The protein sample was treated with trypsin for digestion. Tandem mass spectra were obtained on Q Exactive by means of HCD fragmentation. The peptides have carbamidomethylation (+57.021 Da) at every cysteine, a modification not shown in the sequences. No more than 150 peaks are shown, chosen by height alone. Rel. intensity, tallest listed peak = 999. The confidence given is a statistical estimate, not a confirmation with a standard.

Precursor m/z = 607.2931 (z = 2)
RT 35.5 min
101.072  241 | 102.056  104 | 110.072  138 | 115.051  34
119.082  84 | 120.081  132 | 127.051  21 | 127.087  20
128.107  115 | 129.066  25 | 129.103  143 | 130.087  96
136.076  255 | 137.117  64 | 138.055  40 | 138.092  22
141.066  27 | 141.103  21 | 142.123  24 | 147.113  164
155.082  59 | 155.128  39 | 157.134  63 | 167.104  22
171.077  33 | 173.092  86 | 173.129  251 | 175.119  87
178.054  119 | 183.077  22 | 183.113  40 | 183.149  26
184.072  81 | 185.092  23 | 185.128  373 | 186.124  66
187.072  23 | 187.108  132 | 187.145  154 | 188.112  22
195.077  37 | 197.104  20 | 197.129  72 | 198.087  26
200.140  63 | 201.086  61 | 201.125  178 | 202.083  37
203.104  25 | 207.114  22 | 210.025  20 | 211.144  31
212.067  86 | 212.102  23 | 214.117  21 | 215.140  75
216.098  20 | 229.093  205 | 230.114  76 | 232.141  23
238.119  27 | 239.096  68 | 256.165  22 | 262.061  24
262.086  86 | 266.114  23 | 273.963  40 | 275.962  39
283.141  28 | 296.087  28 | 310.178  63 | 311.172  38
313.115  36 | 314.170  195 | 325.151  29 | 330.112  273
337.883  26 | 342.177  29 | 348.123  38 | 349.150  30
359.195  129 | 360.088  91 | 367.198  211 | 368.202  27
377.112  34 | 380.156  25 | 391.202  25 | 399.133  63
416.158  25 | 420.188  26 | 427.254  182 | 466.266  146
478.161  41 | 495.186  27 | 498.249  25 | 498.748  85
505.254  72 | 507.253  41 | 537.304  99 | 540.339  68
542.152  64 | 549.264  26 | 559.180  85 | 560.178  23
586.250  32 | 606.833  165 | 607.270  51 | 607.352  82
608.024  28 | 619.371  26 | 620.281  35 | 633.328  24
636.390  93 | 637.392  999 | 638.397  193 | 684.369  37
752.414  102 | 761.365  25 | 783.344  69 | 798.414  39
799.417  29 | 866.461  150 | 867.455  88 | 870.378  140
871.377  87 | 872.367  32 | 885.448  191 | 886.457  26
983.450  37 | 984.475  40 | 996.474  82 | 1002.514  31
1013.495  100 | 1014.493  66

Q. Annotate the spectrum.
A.
- 637.39: y5
- 185.13: y1
- 330.11: b3-H2O
- 314.17: y2
- 638.40: y5 iso1
- 427.25: y3
- 866.46: y7
- 102.06: a1
- 752.41: y6
- 1013.50: y8
- 173.09: a2
- 559.18: b5-H2O
- 996.47: y8-NH3
- 540.34: y4
- 1014.49: y8 iso1
- 201.09: b2
- 507.25: y8²⁺
- 348.12: b3
- 377.11: M[Oxidation]ND internal
- 498.25: y8-H2O²⁺
- 560.18: b5-H2O iso1
- 183.08: b2-H2O

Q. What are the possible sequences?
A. EAM[Oxidation]NDPLLER[Label:13C(6)15N(4)] (confidence 99%)

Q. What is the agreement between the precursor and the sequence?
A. With a calculated m/z of 607.2915, the error comes to +2.7 ppm.